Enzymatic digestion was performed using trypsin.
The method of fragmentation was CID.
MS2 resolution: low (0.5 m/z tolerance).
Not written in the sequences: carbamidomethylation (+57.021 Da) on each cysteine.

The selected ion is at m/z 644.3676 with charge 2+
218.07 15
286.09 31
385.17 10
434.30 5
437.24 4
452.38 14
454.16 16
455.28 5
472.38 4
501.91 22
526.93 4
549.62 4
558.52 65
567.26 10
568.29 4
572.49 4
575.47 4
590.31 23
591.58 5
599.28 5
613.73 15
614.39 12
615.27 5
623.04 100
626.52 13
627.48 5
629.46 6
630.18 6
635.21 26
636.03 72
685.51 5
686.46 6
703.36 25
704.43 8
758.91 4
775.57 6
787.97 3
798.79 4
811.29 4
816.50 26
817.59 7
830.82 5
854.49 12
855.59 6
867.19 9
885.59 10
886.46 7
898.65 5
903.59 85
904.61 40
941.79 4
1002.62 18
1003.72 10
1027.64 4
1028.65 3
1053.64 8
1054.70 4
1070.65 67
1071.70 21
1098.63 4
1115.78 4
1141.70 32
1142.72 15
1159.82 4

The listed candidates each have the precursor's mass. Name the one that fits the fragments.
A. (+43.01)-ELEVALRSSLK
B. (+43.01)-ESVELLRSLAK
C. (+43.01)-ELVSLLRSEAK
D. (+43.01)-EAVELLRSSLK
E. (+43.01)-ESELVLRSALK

(+43.01)-ELVSLLRSEAK, listed as C. Per candidate, the matched b and y ions number 13 for A, 6 for B, 18 for C, 11 for D and 5 for E.

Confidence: probable
Identified fragments: 218.07 [y2] | 286.09 [b2] | 385.17 [b3] | 434.30 [y4] | 452.38 [y8++] | 454.16 [b4-H2O] | 455.28 [b4-H2O M+1] | 472.38 [b4] | 501.91 [y9++] | 558.52 [y10++] | 567.26 [b5-H2O] | 590.31 [y5] | 635.21 [prec-H2O++] | 685.51 [y6-H2O] | 686.46 [y6-NH3] | 703.36 [y6] | 704.43 [y6 M+1] | 816.50 [y7] | 817.59 [y7 M+1] | 854.49 [b7] | 855.59 [b7 M+1] | 885.59 [y8-H2O] | 903.59 [y8] | 904.61 [y8 M+1] | 1002.62 [y9] | 1003.72 [y9 M+1] | 1053.64 [b9-NH3] | 1054.70 [b9-NH3 M+1] | 1070.65 [b9] | 1071.70 [b9 M+1] | 1098.63 [y10-NH3] | 1115.78 [y10] | 1141.70 [b10] | 1142.72 [b10 M+1]